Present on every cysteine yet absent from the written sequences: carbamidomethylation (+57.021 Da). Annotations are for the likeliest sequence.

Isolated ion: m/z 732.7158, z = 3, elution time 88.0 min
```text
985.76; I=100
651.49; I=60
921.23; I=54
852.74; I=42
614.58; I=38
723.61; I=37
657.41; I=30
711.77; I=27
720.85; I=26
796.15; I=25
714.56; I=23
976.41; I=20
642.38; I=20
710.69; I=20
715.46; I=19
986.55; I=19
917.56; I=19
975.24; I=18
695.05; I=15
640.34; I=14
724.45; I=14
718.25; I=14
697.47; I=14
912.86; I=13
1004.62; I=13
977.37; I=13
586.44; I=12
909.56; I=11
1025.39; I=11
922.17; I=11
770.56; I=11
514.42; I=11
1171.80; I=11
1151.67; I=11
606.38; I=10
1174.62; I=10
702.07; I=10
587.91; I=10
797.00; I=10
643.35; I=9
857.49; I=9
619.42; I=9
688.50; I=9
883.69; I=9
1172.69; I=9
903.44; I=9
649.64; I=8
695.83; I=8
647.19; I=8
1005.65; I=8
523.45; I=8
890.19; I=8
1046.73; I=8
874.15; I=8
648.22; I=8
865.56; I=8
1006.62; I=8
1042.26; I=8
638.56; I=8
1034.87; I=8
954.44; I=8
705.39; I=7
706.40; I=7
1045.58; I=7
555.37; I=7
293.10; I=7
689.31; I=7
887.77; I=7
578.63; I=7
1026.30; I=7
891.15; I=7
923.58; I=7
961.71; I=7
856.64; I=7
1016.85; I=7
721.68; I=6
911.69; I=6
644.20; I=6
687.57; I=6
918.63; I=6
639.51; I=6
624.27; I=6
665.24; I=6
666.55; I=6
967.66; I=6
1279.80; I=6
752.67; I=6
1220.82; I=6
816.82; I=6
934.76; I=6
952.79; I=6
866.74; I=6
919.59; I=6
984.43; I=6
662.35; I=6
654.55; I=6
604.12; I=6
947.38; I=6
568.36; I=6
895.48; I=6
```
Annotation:
| m/z | ion |
|---|---|
| 555.37 | y5 |
| 642.38 | y6 |
| 770.56 | y7 |
| 917.56 | y8 |
| 1045.58 | y9 |
| 523.45 | y9^2 |
| 1174.62 | y10 |
| 587.91 | y10^2 |
| 695.05 | y12^2 |
| 796.15 | y14^2 |
| 852.74 | y15^2 |
| 921.23 | y16^2 |
| 614.58 | y16^3 |
| 985.76 | y17^2 |
| 1042.26 | y18^2 |
| 606.38 | b5 |
| 909.56 | b8 |
| 1151.67 | b10 |
| 1279.80 | b11 |
| 640.34 | b11^2 |
| 975.24 | b17^2 |
| 1025.39 | b18^2 |
| 651.49 | y17-H2O^3 |
| 643.35 | y6 M+1 |
Candidate sequences:
* IIEHLDSTIEQFQSHGLTK [confident, 99%]
Molecular formula: C97H154N26O32
Error: +1.5 ppm
Explained intensity: 41%
Backbone bonds with an ion: 15 of 18
Protein: Transcription activator of glutamate synthase operon (gltC, A0A0H3K731)
Residues: 71-89
Species: Staphylococcus aureus
Observed mass: 2195.126 Da

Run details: The sample is from Staphylococcus aureus subsp. aureus str. Newman. Conditions of this sample: strain: Newman; material: cells; medium: chemically defined medium without methionine; treatment: methionine addition after methionine deprivation; dose: 10 mM methionine; time: 240 min after methionine addition; method: Orbitrap Elite, label-free. The proteins had been digested by trypsin. How were the ions fragmented? By CID. The fragment scans are low resolution (about ±0.5 m/z).